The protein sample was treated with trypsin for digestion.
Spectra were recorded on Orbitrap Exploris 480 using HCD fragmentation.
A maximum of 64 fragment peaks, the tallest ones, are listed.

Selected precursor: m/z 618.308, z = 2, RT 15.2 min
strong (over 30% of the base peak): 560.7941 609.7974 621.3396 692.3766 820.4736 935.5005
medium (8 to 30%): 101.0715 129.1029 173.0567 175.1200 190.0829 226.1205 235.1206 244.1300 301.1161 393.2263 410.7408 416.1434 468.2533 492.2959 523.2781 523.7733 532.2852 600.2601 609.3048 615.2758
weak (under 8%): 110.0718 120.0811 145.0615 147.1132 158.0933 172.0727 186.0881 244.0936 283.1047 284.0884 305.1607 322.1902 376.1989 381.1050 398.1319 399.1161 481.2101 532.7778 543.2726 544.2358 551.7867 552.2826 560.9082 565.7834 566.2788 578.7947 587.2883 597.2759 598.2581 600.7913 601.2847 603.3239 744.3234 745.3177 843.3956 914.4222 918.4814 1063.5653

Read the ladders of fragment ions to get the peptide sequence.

The uncharged mass of the precursor at m/z 618.308 (2+) is 1234.601 Da.

The y series is read from the C-terminus and starts from water plus a proton (19.018):
y1 175.1200: +156.1022 = R
y2 322.1902: +147.0702 = F
y3 393.2263: +71.0361 = A
y4 492.2959: +99.0696 = V
y5 621.3396: +129.0437 = E
y6 692.3766: +71.0370 = A
y7 820.4736: +128.0970 = K
y8 935.5005: +115.0269 = D
y9 1063.5653: +128.0648 = Q
The whole peptide (MH+) lies 172.04 above the last y ion, matching maybe D + G; order not shown

b ions: N-terminus first, starting mass one proton (1.007):
b2 173.0567: +172.0494 = maybe D + G; order not shown
b3 301.1161: +128.0594 = Q
b4 416.1434: +115.0273 = D
b5 544.2358: +128.0924 = K
b6 615.2758: +71.0400 = A
b7 744.3234: +129.0476 = E
b8 843.3956: +99.0722 = V
b9 914.4222: +71.0266 = A
End of the b ladder to MH+ - H2O: 303.18 = maybe F + R; order not shown

Putting the steps together: {172.0494}QDKAEVAFR. This is not a full sequence.

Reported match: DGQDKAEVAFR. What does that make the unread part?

172.0494 = DG (calculated 172.048)
The whole peptide comes to 1234.594 Da, against 1234.601 measured.

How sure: firm, 99%
Matched peaks:
175.12 y1
322.19 y2
393.23 y3
492.30 y4
621.34 y5
692.38 y6
820.47 y7
410.74 y7^2+
935.50 y8
468.25 y8^2+
1063.57 y9
532.29 y9^2+
560.79 y10^2+
173.06 b2
301.12 b3
416.14 b4
544.24 b5
615.28 b6
744.32 b7
843.40 b8
914.42 b9
158.09 y1-17
305.16 y2-17
376.20 y3-17
603.32 y5-18
918.48 y8-17
523.28 y9-18^2+
523.77 y9-17^2+
551.79 y10-18^2+
552.28 y10-17^2+
283.10 b3-18
284.09 b3-17
398.13 b4-18
399.12 b4-17
145.06 a2
609.30 precursor-18^2+
609.80 precursor-17^2+
186.09 internal-GQ
244.09 internal-QD
244.13 internal-DK
101.07 immonium Q
120.08 immonium F